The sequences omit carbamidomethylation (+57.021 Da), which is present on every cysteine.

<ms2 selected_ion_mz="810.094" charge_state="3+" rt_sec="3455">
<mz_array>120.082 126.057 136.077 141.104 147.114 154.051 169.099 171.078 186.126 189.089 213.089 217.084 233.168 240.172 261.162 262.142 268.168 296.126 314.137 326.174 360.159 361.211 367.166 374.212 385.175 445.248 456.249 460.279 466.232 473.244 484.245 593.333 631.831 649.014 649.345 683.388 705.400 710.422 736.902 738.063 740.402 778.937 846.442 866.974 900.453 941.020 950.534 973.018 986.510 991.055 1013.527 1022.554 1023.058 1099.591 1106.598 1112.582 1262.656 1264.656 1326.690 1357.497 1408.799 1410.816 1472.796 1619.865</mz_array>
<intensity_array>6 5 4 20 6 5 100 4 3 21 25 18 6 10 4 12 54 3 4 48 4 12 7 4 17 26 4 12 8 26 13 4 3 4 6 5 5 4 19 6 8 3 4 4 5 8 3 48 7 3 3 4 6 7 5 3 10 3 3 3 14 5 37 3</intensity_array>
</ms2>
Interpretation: SEPAVPDLFPLYLEM(ox)HIVVDK
Confidence: almost certain, 99%
Modified residues: oxidation on M15; Molecular formula: C113H174N24O33S; Monoisotopic mass: 2427.2396 Da; Backbone bonds with an ion: 15 of 20; Protein match: Disintegrin and metalloproteinase domain-containing protein 32 (ADAM32, Q8TC27); Position in protein: 176-196
Marked peaks:
| m/z | ion |
|---|---|
| 169.099 | internal-PA |
| 268.168 | internal-PAV |
| 326.174 | internal-PDL |
| 973.018 | y16²⁺ |
| 1472.796 | y12 |
| 473.244 | internal-PDLF |
| 213.089 | internal-PD |
| 189.089 | a2 |
| 141.104 | internal-PA-CO |
| 736.902 | y12²⁺ |
| 217.084 | b2 |
| 385.175 | b4 |
| 1408.799 | y12-CH4SO |
| 484.245 | b5 |
| 262.142 | y2 |
| 460.279 | y4 |
| 361.211 | y3 |
| 1262.656 | y10 |
| 941.020 | y16-CH4SO²⁺ |
| 466.232 | b5-H2O |
| 1099.591 | y9 |
| 986.510 | y8 |
| 367.166 | b4-H2O |
| 147.114 | y1 |
| 1023.058 | y17²⁺ isotope |
| 233.168 | internal-LF-CO |
| 120.082 | Imm-F |
| 1106.598 | y19²⁺ |
| 710.422 | y6 |
| 866.974 | y14²⁺ |
| 261.162 | internal-LF |
| 593.333 | internal-PAVPDL |
| 456.249 | a5 |
| 136.077 | Imm-Y |
| 314.137 | b3 |
| 1022.554 | y17²⁺ |
| 374.212 | internal-PLY |
| 296.126 | b3-H2O |
| 1619.865 | y13 |
| 631.831 | y10²⁺ |

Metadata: The origin of the sample is Homo sapiens. Enzyme: trypsin. MS/MS fragmentation: HCD.